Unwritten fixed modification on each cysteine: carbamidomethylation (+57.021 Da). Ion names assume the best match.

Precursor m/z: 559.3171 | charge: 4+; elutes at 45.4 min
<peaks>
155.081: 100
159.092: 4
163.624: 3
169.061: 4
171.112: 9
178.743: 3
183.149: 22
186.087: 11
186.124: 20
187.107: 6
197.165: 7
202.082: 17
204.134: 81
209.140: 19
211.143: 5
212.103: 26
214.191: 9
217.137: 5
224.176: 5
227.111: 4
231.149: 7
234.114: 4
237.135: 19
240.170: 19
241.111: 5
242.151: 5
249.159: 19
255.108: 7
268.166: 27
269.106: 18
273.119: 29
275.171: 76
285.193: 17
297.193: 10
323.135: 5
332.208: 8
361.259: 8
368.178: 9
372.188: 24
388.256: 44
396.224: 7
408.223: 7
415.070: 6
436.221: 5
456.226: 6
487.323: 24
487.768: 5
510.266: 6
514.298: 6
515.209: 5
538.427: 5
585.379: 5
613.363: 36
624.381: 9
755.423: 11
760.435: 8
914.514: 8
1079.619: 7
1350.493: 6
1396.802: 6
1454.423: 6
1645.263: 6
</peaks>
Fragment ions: y2 = 204.134; y3 = 275.171; y4 = 388.256; b6 = 613.363; internal-NSA = 273.119; internal-PGL = 268.166; internal-GGP = 212.103; internal-NSAV = 372.188; y5 = 487.323; y2-H2O = 186.124; y7 = 755.423; a2 = 214.191; y6 = 624.381; b7 = 760.435; b9 = 914.514; internal-PGLQ = 396.224; y11 = 1079.619; internal-NSA-H2O = 255.108; b5 = 514.298; internal-PGLQGG = 510.266; y2-NH3 = 187.107; internal-IAG = 242.151; b2-H2O = 224.176
Match: KINSAVFPGLQGGPLMHVIAGK, high, 99%
Modifications: none | Calculated mass: 2233.2405 Da | Precursor mass error: -0.6 ppm | Matched intensity: 53% | Bond coverage: 11 of 21 | Protein match: Serine hydroxymethyltransferase (glyA, A0A3G8M4P7)

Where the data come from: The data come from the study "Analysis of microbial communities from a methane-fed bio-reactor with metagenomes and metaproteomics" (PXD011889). Conditions of this sample: organism: bioreactor microbial community (Methylocystis, Pseudoxanthomonas, Meiothermus); treatment: methane with selenate as electron acceptor. enzyme=trypsin. MS/MS on Q Exactive Plus, fragmentation by HCD.